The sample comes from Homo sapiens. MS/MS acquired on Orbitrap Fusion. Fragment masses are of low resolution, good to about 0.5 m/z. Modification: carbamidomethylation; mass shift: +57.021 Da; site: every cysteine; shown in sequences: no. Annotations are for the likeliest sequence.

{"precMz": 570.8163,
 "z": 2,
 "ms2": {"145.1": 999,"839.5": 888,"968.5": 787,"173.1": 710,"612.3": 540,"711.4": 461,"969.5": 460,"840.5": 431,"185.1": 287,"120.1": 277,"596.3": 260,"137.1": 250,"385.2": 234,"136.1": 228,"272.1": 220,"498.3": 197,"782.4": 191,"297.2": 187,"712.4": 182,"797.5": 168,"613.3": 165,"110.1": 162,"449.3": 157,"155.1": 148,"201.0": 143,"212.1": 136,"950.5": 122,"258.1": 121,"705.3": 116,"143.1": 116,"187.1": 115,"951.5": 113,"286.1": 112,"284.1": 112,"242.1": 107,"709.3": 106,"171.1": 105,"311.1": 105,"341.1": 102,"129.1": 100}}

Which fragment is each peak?
y1 = 185.1; y2 = 272.1; y3 = 385.2; y4 = 498.3; y5 = 612.3; y6 = 711.4; y7 = 782.4; y8 = 839.5; y9 = 968.5; b2 = 173.1; y9-H2O = 950.5; b2-H2O = 155.1; b3-H2O = 284.1; b4-H2O = 341.1; a2 = 145.1; y5 isotope = 613.3; y6 isotope = 712.4; y8 isotope = 840.5; y9 isotope = 969.5

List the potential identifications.
TAEGAVNLISR(+10) [99%]

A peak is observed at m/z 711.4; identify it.
m/z 711.4 corresponds to y6, i.e. the last 6 residues (VNLISR), charge 1+.

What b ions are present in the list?
b2.

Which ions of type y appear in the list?
y1, y2, y3, y4, y5, y6, y7, y8 and y9.

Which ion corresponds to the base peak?
What appears at m/z 145.1 is a2, namely the first 2 residues (TA), charge 1+, minus CO.